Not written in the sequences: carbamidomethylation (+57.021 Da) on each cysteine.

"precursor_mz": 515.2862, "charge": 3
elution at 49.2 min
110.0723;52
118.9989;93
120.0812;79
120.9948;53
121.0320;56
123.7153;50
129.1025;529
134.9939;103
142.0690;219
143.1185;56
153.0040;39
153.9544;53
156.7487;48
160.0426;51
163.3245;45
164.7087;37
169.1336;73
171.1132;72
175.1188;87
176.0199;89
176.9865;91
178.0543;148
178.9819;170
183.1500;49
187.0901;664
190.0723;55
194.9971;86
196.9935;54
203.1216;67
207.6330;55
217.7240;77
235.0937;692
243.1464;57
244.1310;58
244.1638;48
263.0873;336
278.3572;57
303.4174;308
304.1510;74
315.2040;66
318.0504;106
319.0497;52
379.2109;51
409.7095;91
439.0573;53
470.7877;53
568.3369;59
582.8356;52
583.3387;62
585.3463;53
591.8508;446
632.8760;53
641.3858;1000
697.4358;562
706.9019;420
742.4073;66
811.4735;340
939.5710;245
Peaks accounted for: y1-H2O at 129.1025, a2 at 235.0937, internal-KN at 243.1464, y2 at 244.1638, b2 at 263.0873, internal-SVK at 315.2040, y11-H2O++ at 582.8356, y11-NH3++ at 583.3387, y11++ at 591.8508, y12-NH3++ at 632.8760, y12++ at 641.3858, y6 at 697.4358, y13++ at 706.9019, y7 at 811.4735, y8 at 939.5710
Candidate peptides:
  MMVGSVKNPLRSPK (prob. 99%)
PTMs: none; Precursor error: -0.4 ppm; Intensity explained: 55%; Cleavages seen: 7 of 13; From protein: Guanylate kinase-associated protein mars (Dvir\GJ19758, B4MCM0); Protein positions: 254-267; Species: Drosophila virilis; Observed mass: 1542.837 Da; Order not fixed by the main ion series: G4-V6, P9-S12, P13-K14

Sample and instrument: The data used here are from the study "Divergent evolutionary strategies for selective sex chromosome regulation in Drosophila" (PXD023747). The sample comes from Drosophila virilis. The study asks how the dosage compensation complex selects X-chromosome binding sites in Drosophila virilis compared with D. melanogaster. FLAG-tagged virilis MSL2 was affinity-purified and its interacting proteins identified by label-free mass spectrometry against FLAG-only control pull-downs, with 4 biological replicates each. Recorded for this sample: treatment: FLAG pull-down of MSL2vir-FLAG; extract: anti-FLAG affinity purification, on-bead tryptic digest. The sample was digested using trypsin. Peptides were fragmented with HCD and the spectra were recorded on Q Exactive HF.